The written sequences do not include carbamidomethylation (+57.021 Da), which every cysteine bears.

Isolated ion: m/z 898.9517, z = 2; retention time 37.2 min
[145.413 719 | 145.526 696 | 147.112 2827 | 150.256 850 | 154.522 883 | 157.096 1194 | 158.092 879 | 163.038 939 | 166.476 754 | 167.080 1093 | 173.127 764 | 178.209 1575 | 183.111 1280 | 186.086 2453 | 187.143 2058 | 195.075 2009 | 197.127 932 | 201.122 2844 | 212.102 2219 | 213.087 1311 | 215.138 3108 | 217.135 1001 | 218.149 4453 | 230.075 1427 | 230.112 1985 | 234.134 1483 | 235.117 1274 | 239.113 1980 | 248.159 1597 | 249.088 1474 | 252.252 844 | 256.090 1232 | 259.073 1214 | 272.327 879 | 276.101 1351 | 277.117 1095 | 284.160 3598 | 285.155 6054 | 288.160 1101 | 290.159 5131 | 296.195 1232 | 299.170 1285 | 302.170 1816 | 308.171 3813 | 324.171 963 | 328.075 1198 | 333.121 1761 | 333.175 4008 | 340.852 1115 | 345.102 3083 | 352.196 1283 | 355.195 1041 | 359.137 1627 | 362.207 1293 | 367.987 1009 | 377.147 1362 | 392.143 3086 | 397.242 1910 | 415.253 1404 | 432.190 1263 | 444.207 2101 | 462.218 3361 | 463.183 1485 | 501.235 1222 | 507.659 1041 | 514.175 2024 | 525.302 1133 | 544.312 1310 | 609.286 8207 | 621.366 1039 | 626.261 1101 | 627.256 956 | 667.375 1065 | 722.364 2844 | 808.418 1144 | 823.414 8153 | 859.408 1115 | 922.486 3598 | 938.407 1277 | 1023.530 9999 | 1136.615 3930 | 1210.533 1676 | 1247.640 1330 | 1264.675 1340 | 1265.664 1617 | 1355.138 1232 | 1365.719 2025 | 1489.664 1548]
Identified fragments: y1 147.112; y2 218.149; y3 333.175; y4 462.218; y5 609.286; y6 722.364; y7 823.414; y8 922.486; y9 1023.530; y10 1136.615; y11 1264.675; y12 1365.719; b2 157.096; b3 285.155; b4 432.190; y2-NH3 201.122; y4-H2O 444.207; y11-NH3 1247.640; int TVT-H2O 284.160; int TVT 302.170; int GQM(ox) 333.121; int QM(ox)T-H2O 359.137; int TIF 362.207; int QM(ox)T 377.147; int FED 392.143; int ITVT 415.253; int FEDA 463.183
Assignment: VGQM(ox)TQITVTIFEDAK (prob. 99%)
Modifications: oxidation on M4
Elemental formula: C78H129N19O27S
Calculated mass: 1795.9026 Da
Mass error: -7.7 ppm
Explained intensity: 50%
Backbone bonds with an ion: 14 of 15
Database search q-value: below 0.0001
Taxon: Flavobacterium johnsoniae
Residues whose order the peaks leave open: V1-G2

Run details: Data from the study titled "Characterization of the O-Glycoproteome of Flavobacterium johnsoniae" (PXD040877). Species sampled: Flavobacterium johnsoniae UW101. Experimental condition: strain: UW101; material: soluble fraction; extract: SDS-PAGE gel bands, trypsin digest. The proteins were cleaved with trypsin. MS instrument: Orbitrap Fusion Lumos.